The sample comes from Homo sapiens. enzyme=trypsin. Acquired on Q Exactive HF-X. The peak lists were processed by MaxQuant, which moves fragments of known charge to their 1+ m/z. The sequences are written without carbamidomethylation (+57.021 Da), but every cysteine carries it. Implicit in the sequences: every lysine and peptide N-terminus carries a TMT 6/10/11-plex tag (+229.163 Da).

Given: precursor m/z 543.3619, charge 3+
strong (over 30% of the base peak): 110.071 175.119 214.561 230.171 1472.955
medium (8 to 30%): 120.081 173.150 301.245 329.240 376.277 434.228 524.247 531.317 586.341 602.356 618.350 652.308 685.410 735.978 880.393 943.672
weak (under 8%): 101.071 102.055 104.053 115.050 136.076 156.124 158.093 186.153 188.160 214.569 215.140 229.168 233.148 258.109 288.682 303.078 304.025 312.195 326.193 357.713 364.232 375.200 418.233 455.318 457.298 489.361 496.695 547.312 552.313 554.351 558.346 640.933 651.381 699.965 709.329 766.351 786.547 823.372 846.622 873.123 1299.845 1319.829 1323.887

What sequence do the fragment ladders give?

Charge 3+ and m/z 543.3619 put the neutral mass of the precursor at 1627.064 Da.

Start at 19.018 (water plus a proton) and follow the y series from the C-terminus:
y1 376.277: +357.259 = K(+229.16)
y2 489.361: +113.084 = L/I
y3 846.622: +357.261 = K(+229.16)
y4 943.672: +97.050 = P
y? 1299.845: +356.173 = a stretch of undetermined residues
Gap between the last y ion and the whole peptide (MH+): 328.23 = V with the terminal +229.16

b ladder from the N-terminus, baseline proton = 1.007:
b1 329.240: +328.233 = V with the terminal +229.16
b2 457.298: +128.058 = Q
b3 586.341: +129.043 = E
b4 685.410: +99.069 = V

Sequence matched: VQEVPKLK (theoretical mass 1627.064 Da). Caveat: nothing in these steps tells L from I.

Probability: 0.99
Interpreted peaks: {"immonium Q": 101.07, "immonium E": 102.06, "whole tag": 230.17, "a1": 301.25, "b1": 329.24, "y1": 376.28, "b2": 457.30, "y2": 489.36, "a3": 558.35, "b3": 586.34, "b4": 685.41, "y3": 846.62, "y4": 943.67, "y7": 1299.85}